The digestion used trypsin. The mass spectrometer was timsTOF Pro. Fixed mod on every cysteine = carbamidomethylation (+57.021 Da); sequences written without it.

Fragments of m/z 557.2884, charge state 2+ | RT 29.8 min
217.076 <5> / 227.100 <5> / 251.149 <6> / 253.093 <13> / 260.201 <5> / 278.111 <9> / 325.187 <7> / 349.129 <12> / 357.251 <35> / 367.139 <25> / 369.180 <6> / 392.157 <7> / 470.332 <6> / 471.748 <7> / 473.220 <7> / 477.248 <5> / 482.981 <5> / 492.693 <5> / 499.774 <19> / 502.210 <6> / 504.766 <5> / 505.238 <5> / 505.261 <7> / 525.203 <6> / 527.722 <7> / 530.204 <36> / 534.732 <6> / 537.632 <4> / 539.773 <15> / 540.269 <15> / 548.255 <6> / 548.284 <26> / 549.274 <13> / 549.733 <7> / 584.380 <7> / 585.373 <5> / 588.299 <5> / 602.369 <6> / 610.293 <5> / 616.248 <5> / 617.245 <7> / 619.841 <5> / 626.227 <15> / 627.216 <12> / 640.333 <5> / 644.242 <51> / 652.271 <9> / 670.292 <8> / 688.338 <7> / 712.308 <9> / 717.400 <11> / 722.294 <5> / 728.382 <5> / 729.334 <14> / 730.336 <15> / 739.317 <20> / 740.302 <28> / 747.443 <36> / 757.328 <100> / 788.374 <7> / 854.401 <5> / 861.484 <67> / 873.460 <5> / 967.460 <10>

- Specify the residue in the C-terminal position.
  It is lysine (K).

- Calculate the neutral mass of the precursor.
  That works out to 1112.562 Da: (m/z − 1.00728) × 2.

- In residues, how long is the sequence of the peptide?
  9 residues.

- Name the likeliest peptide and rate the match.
  DHNYNLPIK
Estimated confidence: 0.99

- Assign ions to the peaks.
  b_2+ at 253.093; y_2+ at 260.201; int(NLP) at 325.187; b_3-H2O+ at 349.129; y_3+ at 357.251; b_3+ at 367.139; int(NYN) at 392.157; y_4+ at 470.332; y_8++ at 499.774; b_4+ at 530.204; parent-H2O++ at 548.284; y_5+ at 584.380; a_5+ at 616.248; b_5-H2O+ at 626.227; b_5-NH3+ at 627.216; b_5+ at 644.242; a_6+ at 729.334; b_6-H2O+ at 739.317; b_6-NH3+ at 740.302; y_6+ at 747.443; b_6+ at 757.328; y_7+ at 861.484; b_8+ at 967.460

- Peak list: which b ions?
  b2, b3, b4, b5, b6 and b8.

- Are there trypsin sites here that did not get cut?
  No missed sites.

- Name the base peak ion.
  The peak at m/z 757.328 is the ion b_6+, which here means the first 6 residues (DHNYNL), charge 1+.